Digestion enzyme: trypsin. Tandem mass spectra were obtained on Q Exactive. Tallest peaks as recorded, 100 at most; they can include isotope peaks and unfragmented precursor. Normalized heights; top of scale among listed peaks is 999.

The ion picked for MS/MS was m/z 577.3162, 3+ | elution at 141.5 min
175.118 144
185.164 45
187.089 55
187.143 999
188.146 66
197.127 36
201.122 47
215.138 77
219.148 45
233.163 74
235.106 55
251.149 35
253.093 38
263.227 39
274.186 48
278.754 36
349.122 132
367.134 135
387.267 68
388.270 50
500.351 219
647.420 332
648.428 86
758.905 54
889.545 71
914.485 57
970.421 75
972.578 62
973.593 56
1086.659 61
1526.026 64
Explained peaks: {"187.143": "a2+", "647.420": "y5+", "500.351": "y4+", "175.118": "y1+", "367.134": "internal NDH", "648.428": "y5+ isotope", "215.138": "b2+", "970.421": "b8+", "889.545": "y7+", "387.267": "y3+", "188.146": "a2+ isotope", "972.578": "y8-CH4SO+", "274.186": "y2+", "253.093": "internal DH", "197.127": "b2-H2O+", "251.149": "internal HL"}
Best match: TINDHLM[Oxidation]ELFLLVR (95%)
Modified residues: oxidation on M7
Chemical formula: C78H128N20O22S
Calculated mass: 1728.9233 Da
Precursor error: +2.0 ppm
Backbone bonds with an ion: 8 of 13
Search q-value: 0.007
Residues the ladder does not order: T1-I2, N3-M7